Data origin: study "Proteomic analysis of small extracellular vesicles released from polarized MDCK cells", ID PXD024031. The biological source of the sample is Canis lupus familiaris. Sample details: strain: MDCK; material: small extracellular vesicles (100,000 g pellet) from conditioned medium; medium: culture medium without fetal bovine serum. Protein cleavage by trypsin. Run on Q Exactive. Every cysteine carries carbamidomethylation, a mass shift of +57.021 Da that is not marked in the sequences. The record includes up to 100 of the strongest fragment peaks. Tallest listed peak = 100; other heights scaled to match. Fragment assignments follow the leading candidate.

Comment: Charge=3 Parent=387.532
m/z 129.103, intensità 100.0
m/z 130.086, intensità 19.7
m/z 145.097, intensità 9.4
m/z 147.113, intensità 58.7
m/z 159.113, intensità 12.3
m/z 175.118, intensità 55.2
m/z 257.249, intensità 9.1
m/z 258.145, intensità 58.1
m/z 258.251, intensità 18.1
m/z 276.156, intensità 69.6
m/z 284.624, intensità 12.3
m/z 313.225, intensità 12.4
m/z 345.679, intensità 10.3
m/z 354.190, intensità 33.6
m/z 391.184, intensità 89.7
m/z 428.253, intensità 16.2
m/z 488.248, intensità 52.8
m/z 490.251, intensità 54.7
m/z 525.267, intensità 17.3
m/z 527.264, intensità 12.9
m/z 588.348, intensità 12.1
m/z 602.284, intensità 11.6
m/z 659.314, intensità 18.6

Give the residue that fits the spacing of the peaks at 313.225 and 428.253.
Gap of 115.028 observed, consistent with residue mass 115.027 for aspartate (D).

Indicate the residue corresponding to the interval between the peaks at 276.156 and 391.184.
The residue mass of aspartate (D) is 115.027, which matches the gap of 115.028.

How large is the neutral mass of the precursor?
1159.574 Da, obtained as 3 × (m/z − 1.00728).

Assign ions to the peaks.
- y1-H2O, 129.103
- y1-NH3, 130.086
- y1, 147.113
- y2-H2O, 258.145
- y2, 276.156
- b3, 313.225
- y3, 391.184
- b4, 428.253
- y4, 490.251
- b5-NH3, 525.267

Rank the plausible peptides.
KALDNEVDEK
Probability: 99%
Runners-up: none close

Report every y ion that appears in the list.
y1, y2, y3 and y4.

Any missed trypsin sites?
Yes, 1; the enzyme did not cut after K1.

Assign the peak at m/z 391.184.
m/z 391.184 is y3: the last 3 residues (DEK), charge 1+.